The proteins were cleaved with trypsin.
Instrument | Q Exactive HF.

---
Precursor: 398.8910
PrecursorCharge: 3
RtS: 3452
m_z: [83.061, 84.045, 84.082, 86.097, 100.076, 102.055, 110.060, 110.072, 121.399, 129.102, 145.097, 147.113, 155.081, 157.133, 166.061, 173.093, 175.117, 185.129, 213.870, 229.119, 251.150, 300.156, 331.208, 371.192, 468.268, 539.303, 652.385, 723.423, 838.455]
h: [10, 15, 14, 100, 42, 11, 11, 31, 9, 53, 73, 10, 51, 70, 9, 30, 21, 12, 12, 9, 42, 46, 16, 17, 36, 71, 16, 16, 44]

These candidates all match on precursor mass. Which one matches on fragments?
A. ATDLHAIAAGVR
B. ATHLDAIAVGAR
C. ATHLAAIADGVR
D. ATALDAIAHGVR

ATALDAIAHGVR, listed as D. In terms of matched b and y ions, the counts are 3 for A, 2 for B, 3 for C and 8 for D.

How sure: 99%
Explained peaks: 86.097: immonium L/I | 145.097: a2 | 539.303: y5 | 157.133: internal-AL-CO | 155.081: b2-H2O | 300.156: internal-ALD | 838.455: y8 | 468.268: y4 | 110.072: immonium H | 173.093: b2 | 175.117: y1 | 371.192: internal-ALDA | 723.423: y7 | 652.385: y6 | 331.208: y3 | 185.129: internal-AL | 229.119: internal-LD